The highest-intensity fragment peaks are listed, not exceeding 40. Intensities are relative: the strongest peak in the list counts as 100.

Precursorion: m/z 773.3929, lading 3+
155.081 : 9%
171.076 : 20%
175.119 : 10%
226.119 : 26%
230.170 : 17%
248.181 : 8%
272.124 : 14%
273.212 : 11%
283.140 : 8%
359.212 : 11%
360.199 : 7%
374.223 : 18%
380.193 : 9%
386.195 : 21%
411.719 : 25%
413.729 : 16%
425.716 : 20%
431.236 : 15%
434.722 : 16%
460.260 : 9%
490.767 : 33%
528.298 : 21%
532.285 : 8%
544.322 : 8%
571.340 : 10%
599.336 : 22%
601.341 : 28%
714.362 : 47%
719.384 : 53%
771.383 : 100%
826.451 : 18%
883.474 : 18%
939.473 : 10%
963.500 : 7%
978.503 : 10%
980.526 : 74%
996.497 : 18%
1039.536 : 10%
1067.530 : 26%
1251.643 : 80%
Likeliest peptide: (tmt)-GSPGADGPAGAP(ox)GTPGPQGIAGQR (0.70)
Interpreted peaks: y1 175.12; y3 360.20; y4 431.24; y5 544.32; y6 601.34; y8 826.45; y8²⁺ 413.73; y9 883.47; y10 980.53; y10²⁺ 490.77; y13 1251.64; b2 374.22; b4 528.30; b5 599.34; b6 714.36; b7 771.38; b9 939.47; b10 996.50; b11 1067.53; y10-NH3 963.50; y11-H2O²⁺ 532.29; a5 571.34; a11 1039.54; int. PG 155.08; int. P(ox)G 171.08; int. PQ 226.12; int. P(ox)GT 272.12; int. GPQ 283.14; int. PGPQ 380.19; cleaved tag 230.17

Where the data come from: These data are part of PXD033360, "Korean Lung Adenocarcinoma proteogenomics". Sample organism: Homo sapiens. The sample: material: lung tissue; clinical group: never-smoker lung adenocarcinoma without EGFR or ALK alteration; extract: tryptic peptides, high-pH reversed-phase fraction, global proteome; fraction: 20. Proteolytic enzyme: trypsin. Instrument used: Q Exactive. Fragmentation used: HCD.